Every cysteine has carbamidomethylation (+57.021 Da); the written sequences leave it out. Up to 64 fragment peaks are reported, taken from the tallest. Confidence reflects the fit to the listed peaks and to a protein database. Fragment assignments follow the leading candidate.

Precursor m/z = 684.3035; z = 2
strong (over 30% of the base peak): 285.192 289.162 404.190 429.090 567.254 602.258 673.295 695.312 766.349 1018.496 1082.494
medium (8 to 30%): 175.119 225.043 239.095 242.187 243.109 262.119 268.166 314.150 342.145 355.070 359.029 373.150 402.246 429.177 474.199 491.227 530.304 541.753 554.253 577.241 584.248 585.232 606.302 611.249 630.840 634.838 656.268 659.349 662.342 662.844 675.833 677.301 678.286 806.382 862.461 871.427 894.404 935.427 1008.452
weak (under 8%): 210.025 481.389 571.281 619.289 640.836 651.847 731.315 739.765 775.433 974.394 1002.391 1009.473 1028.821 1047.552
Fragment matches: 175.119 y1; 289.162 y2; 404.190 y3; 567.254 y4; 695.312 y5; 766.349 y6; 894.404 y7; 1008.452 y8; 474.199 b4; 602.258 b5; 673.295 b6; 677.301 y5-H2O; 678.286 y5-NH3; 342.145 b3-H2O; 584.248 b5-H2O; 585.232 b5-NH3; 656.268 b6-NH3; 243.109 internal NQ; 262.119 internal FN; 491.227 internal TFNQ
Shortlist:
  [Gln->pyro-Glu]-QTFNQAQYDNR	very high, 99%
Mods: cyclisation to pyroglutamate on the N-terminus
Formula: C58H82N18O21
Error: +1.6 ppm
Intensity explained: 46%
Cleavages seen: 8 of 10
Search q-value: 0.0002
Precursor neutral mass: 1366.592 Da

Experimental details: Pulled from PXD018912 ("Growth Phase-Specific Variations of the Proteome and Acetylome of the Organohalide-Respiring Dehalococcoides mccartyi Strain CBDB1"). Sample origin: Dehalococcoides mccartyi CBDB1. Recorded for this sample: strain: CBDB1; material: cells; medium: carbonate-buffered synthetic medium with acetate, hydrogen and 1,2,3-trichlorobenzene. Proteolysis was carried out with trypsin.